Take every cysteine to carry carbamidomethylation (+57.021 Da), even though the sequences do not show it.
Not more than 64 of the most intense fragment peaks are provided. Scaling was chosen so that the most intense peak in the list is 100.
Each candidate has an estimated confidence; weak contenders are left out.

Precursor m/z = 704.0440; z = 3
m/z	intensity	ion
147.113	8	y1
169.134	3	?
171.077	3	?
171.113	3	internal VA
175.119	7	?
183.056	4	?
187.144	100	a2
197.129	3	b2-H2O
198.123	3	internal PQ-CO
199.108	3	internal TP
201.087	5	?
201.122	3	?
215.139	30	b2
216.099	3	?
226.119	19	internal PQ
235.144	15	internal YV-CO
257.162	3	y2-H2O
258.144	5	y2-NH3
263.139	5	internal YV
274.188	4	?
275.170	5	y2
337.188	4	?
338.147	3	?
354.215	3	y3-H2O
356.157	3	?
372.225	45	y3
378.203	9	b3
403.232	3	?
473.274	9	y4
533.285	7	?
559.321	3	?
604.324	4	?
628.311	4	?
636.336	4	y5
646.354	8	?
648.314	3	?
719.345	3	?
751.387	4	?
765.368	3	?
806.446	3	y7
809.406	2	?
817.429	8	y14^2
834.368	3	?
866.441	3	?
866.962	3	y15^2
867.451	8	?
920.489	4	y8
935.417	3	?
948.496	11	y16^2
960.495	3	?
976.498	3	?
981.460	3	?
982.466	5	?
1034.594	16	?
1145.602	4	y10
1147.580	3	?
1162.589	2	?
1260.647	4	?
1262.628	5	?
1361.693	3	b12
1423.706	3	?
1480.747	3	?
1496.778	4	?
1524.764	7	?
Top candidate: TIYVANRFPQNGLYTPQK
Estimated confidence: 99%
PTMs: none
Monoisotopic mass: 2109.1007 Da
Cleavages seen: 12 of 17
Protein's organism: Homo sapiens

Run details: The sample originates from Homo sapiens. Conditions of this sample: material: cell line; strain: OVCAR5. The protease used was trypsin. Precursors were fragmented using HCD.